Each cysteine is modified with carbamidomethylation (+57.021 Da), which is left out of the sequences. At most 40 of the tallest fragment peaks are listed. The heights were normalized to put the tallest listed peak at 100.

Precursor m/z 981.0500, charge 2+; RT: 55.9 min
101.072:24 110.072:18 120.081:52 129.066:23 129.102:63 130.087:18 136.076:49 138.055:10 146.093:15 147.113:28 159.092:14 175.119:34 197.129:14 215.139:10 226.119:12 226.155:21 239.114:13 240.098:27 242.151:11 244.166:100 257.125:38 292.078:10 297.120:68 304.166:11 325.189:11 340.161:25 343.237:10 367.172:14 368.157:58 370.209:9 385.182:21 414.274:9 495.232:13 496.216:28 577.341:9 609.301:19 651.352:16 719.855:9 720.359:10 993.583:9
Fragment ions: 147.113: y1 | 244.166: y2 | 343.237: y3 | 414.274: y4 | 577.341: y5 | 993.583: y9 | 257.125: b2 | 385.182: b4 | 129.102: y1-H2O | 130.087: y1-NH3 | 226.155: y2-H2O | 239.114: b2-H2O | 240.098: b2-NH3 | 297.120: b3-NH3 | 367.172: b4-H2O | 368.157: b4-NH3 | 495.232: b5-H2O | 496.216: b5-NH3 | 609.301: b6-NH3 | 101.072: a1 | 129.066: int GA | 197.129: int VP | 215.139: int TI | 242.151: int QL | 304.166: int GFV | 370.209: int QLQ | 120.081: Imm-F | 136.076: Imm-Y
Possible peptides:
- QQGAQLQTIGFVLYAVPK - 0.90
PTMs: none
Monoisotopic mass: 1960.0782 Da
Error: +3.7 ppm
Intensity explained: 81%
Bond coverage: 8 of 17
Source protein: Calpain-11 (CAPN11, Q9UMQ6)

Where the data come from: The sample was taken from Homo sapiens. Recorded for this sample: material: ejaculated spermatozoa. The peptides result from digestion with trypsin. Frag. method: HCD.